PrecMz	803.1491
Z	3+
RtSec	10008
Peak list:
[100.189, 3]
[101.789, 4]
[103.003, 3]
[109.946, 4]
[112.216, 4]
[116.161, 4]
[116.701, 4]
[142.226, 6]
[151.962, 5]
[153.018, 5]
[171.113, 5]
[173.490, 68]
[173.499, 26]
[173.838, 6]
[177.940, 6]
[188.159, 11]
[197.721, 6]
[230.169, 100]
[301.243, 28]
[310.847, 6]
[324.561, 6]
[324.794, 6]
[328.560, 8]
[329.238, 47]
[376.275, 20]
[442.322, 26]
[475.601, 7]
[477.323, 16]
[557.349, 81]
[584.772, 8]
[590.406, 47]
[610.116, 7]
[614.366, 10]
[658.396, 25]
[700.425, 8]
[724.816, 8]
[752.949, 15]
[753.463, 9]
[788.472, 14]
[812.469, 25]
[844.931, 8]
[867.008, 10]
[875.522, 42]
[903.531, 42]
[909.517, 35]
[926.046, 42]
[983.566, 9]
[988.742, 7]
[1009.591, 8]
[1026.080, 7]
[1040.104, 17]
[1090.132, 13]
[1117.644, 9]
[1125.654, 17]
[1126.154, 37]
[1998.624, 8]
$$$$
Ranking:
#1 (+229.16)-VLDTPGPVLNLRPTDITK(+229.16) [secure]
Modifications: a TMT 6/10/11-plex tag on the N-terminus and a TMT 6/10/11-plex tag on K18 | Monoisotopic mass: 2406.4252 Da | Mass error: +0.1 ppm | Share of listed intensity explained: 64% | Neutral mass: 2406.425 Da
Identified fragments:
230.169,intact tag
557.349,b3
329.238,b1
590.406,y3
926.046,y15^2
903.531,y6
875.522,y14^2
909.517,b7
301.243,a1
442.322,b2
812.469,b6
658.396,b4
376.275,y1
1040.104,y17^2
477.323,y2
752.949,b12^2
788.472,y5-H2O
867.008,y14-NH3^2
983.566,y16^2
700.425,y10^2

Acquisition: Organism: Sus scrofa domesticus. Digestion: trypsin. The peptide ions were fragmented by HCD; the mass spectrometer was Orbitrap Fusion.